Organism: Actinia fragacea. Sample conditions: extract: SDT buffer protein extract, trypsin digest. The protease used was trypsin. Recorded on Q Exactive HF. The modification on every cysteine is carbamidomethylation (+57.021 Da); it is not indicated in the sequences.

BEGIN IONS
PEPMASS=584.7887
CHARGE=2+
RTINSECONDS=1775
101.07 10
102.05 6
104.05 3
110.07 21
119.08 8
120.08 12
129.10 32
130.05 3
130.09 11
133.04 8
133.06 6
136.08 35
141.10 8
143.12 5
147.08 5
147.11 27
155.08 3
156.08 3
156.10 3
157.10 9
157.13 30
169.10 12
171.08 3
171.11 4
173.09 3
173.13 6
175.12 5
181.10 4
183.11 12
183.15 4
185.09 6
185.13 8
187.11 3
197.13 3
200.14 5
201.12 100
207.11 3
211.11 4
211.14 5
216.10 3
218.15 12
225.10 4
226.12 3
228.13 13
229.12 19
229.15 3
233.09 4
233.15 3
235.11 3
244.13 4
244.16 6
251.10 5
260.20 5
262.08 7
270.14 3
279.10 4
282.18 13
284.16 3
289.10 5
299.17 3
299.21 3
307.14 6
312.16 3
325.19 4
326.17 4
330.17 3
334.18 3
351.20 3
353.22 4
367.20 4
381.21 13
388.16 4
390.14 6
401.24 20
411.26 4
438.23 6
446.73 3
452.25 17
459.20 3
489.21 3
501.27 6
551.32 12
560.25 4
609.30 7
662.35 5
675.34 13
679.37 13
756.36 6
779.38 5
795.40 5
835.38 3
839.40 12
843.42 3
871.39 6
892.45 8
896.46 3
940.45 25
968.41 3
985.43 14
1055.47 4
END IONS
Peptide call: DITCQVAYAK 0.99
Modifications: only the fixed ones; Elemental formula: C50H81N13O17S; Explained intensity: 46%; From protein: Large ribosomal subunit protein uL18 (LOC116297726, A0A6P8I247)
Peak identities: imm Q (101.07), y1-H2O (129.10), y1-NH3 (130.09), imm C(cam) (133.04), imm Y (136.08), y1 (147.11), y2-H2O (200.14), a2 (201.12), b2-H2O (211.11), y2 (218.15), b2 (229.12), QVA internal (299.17), b3-H2O (312.16), b3 (330.17), VAY internal (334.18), y3 (381.21), CQV internal (388.16), TCQ internal (390.14), y4 (452.25), CQVA internal (459.20), TCQV internal (489.21), y5 (551.32), y6-NH3 (662.35), y6 (679.37), y7 (839.40), y8 (940.45)